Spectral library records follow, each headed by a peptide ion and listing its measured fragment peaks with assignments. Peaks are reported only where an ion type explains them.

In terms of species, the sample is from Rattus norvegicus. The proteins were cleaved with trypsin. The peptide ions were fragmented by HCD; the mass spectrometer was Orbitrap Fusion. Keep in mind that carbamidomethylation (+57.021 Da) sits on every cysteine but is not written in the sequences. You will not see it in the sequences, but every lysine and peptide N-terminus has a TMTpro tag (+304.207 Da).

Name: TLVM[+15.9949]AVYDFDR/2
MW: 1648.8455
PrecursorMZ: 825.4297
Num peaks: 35
120.081 118 imm. F
136.076 79 imm. Y
157.109 35 y1-H2O
158.093 138 y1-NH3
175.119 999 y1
235.108 53 int. DF-CO
263.103 57 int. DF
273.120 81 y2-NH3
279.098 43 int. YD
290.146 61 y2
305.215 129 cleaved tag
378.267 104 a1
406.262 390 b1
420.188 89 y3-NH3
437.215 925 y3
491.352 82 a2
501.336 77 b2-H2O
519.347 356 b2
535.215 84 y4-NH3
552.241 72 y4
590.421 275 a3
618.415 367 b3
698.279 50 y5-NH3
701.453 146 b4-CH4SO
715.305 60 y5
765.450 58 b4
772.489 151 b5-CH4SO
793.431 192 precursor-CH4SO^2
814.374 41 y6
836.486 43 b5
871.559 86 b6-CH4SO
885.411 102 y7
968.449 130 y8-CH4SO
1067.515 83 y9-CH4SO
1180.601 81 y10-CH4SO
Confidence: firm, 99%

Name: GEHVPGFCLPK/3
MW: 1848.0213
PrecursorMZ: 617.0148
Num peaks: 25
120.081 137 imm. F
155.082 353 int. PG
274.690 41 y2^2
302.150 196 int. PGF
305.214 103 cleaved tag
308.106 43 int. FC
314.672 245 b3^2
362.236 94 b1
364.206 38 b4^2
365.128 28 int. GFC
441.244 20 b6^2
451.320 275 y1
462.181 154 int. PGFC
463.284 94 a2
491.279 578 b2
530.362 18 y2-H2O
548.373 999 y2
575.265 17 int. PGFCL
600.343 310 a3
610.327 20 b3-H2O
628.338 771 b3
661.457 55 y3
699.411 194 a4
727.406 213 b4
821.488 24 y4
Confidence: firm, 99%

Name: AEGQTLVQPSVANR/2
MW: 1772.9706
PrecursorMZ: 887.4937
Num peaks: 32
158.093 157 y1-NH3
167.082 108 int. PS-H2O
175.119 511 y1
185.092 98 int. PS
272.136 158 y2-NH3
284.161 112 int. PSV
289.162 89 y2
305.215 483 cleaved tag
348.257 418 a1
355.198 111 int. PSVA
360.199 189 y3
376.251 999 b1
477.299 203 a2
505.295 545 b2
562.315 229 b3
626.327 431 y6-NH3
643.353 994 y6
690.374 455 b4
754.382 199 y7-NH3
771.410 389 y7
773.411 204 b5-H2O
791.422 420 b5
870.480 406 y8
904.505 537 b6
983.562 354 y9
1003.574 421 b7
1084.608 335 y10
1131.630 165 b8
1269.690 733 y12
1381.714 184 y13-NH3
1398.727 147 y13
1399.732 156 y13 M+1
Confidence: firm, 99%